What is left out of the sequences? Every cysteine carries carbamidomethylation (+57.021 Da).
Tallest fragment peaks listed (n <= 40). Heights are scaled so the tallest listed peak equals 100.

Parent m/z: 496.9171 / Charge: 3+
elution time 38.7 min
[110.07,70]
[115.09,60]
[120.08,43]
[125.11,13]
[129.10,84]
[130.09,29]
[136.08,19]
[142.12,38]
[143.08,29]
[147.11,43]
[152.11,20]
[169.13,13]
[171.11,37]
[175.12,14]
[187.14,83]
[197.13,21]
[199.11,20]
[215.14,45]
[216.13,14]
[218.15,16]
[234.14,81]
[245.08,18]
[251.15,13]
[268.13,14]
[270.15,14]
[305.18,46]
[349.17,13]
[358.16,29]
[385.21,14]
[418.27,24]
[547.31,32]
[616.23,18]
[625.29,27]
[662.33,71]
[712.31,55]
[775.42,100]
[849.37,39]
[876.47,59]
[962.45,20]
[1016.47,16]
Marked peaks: 129.10 is y1-18, 234.14 is y2, 110.07 is immonium H, 115.09 is a2, 712.31 is y6, 120.08 is immonium F, 147.11 is y1, 849.37 is y7, 143.08 is b2, 130.09 is y1-17, 962.45 is y8, 270.15 is APT internal, 385.21 is PTSV internal, 216.13 is y2-18, 349.17 is y3
Peptide candidates:
1) AAPTSVLHSFEDSK (0.99)
Error: +2.6 ppm; Explained intensity: 43%; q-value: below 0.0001; Species: Ovis aries

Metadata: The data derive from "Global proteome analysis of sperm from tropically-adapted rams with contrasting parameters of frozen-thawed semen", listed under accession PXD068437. Derived from Ovis aries. Conditions of this sample: strain: hair sheep. The peptides come from proteins digested with trypsin. The data come from Q Exactive Plus.